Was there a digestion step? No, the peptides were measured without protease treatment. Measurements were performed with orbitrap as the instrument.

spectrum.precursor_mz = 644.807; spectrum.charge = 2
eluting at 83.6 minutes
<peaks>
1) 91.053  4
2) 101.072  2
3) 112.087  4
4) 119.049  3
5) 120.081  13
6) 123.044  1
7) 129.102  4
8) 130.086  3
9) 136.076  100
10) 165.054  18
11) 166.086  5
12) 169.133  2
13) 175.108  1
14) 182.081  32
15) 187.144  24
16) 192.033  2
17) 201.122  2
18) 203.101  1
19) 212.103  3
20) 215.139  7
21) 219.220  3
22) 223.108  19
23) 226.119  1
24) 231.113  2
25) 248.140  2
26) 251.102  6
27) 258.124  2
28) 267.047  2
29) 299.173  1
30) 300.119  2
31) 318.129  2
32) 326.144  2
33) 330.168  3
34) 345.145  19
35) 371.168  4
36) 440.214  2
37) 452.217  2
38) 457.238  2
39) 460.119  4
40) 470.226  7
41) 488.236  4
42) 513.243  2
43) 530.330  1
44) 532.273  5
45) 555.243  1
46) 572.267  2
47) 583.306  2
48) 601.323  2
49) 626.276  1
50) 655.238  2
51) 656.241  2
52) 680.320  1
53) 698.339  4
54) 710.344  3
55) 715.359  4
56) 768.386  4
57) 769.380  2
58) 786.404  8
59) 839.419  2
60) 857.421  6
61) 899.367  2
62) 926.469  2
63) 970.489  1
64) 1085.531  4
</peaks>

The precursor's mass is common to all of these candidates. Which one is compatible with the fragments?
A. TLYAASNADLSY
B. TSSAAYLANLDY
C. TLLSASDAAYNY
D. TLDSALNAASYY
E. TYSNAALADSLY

Option D, TLDSALNAASYY. How many b and y ions does each candidate match? 2 for A, 1 for B, 2 for C, 9 for D and 1 for E.

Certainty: secure
Explained peaks:
y1 182.08
y2 345.15
b2 215.14
b3 330.17
b5 488.24
b6 601.32
b7 715.36
b8 786.40
b9 857.42
b5-H2O 470.23
b6-H2O 583.31
b7-NH3 698.34
b8-H2O 768.39
b8-NH3 769.38
b9-H2O 839.42
b10-H2O 926.47
a2 187.14
internal SY-CO 223.11
internal SY 251.10
internal ALN 299.17
immonium Y 136.08